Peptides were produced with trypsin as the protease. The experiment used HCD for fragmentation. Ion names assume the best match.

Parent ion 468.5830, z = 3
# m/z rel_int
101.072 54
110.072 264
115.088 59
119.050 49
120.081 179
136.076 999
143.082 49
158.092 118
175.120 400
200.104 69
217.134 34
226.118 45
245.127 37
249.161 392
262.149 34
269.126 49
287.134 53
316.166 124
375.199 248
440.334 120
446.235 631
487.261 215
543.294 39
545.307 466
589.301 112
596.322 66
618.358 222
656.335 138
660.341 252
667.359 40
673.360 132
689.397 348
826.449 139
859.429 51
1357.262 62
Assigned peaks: 175.120 -> y1; 375.199 -> y3; 446.235 -> y4; 545.307 -> y5; 673.360 -> y6; 589.301 -> b5; 660.341 -> b6; 859.429 -> b8; 158.092 -> y1-NH3; 287.134 -> y2-NH3; 656.335 -> y6-NH3; 226.118 -> b2-H2O; 115.088 -> int(AA-CO); 143.082 -> int(AA); 200.104 -> int(AQ); 217.134 -> int(PF-CO); 245.127 -> int(PF); 316.166 -> int(PFA); 101.072 -> Q immonium; 120.081 -> F immonium
Candidate sequences:
1) (fo)-KSTPFAAQVAAER, 70%
2) KS(fo)TPFAAQVAAER, 15%